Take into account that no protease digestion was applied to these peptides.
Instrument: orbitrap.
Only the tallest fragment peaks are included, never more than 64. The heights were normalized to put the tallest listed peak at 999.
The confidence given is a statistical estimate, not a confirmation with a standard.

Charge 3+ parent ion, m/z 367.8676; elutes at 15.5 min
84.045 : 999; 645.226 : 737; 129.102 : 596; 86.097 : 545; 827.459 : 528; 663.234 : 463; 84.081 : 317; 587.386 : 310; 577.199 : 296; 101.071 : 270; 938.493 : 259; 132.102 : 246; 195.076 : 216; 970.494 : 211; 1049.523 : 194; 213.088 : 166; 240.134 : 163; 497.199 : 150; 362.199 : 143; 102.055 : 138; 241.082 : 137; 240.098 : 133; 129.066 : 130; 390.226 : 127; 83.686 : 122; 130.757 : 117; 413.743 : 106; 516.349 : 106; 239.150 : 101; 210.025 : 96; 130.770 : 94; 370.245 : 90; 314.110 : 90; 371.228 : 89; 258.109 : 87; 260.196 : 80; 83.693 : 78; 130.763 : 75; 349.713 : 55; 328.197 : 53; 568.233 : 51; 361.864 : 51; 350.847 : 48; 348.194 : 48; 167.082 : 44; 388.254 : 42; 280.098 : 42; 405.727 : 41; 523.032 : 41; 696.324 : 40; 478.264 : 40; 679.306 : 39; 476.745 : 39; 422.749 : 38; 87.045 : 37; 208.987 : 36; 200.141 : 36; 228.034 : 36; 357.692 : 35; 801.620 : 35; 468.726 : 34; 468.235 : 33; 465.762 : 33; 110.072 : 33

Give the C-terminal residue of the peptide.
L/I, that is, leucine or isoleucine.

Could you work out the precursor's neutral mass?
Take the m/z, subtract 1.00728, multiply what remains by 3, and you get 1100.581 Da.

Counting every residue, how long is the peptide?
A total of 9 residues.

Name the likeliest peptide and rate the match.
QEQEAKQKL - high, 99%

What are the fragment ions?
84.045 → Imm-E-18
84.081 → Imm-K-17
86.097 → Imm-L/I
101.071 → a1
102.055 → Imm-E
132.102 → y1
240.098 → b2-18
241.082 → b2-17
258.109 → b2
260.196 → y2
328.197 → internal AKQ
349.713 → y6-18(2+)
361.864 → p-18(3+)
370.245 → y3-18
371.228 → y3-17
388.254 → y3
413.743 → y7-18(2+)
422.749 → y7(2+)
476.745 → b8-18(2+)
478.264 → y8-18(2+)
497.199 → b4-18
516.349 → y4
568.233 → b5-18
587.386 → y5
696.324 → b6-18
827.459 → y7-17
970.494 → b8

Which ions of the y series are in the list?
y1, y2, y3, y4, y5 and y7.

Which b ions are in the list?
b2 and b8.

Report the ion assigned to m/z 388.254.
The peak at m/z 388.254 is y3: the last 3 residues (QKL), charge 1+.

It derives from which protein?
Lupus La protein (SSB, P05455), residues 209 to 217.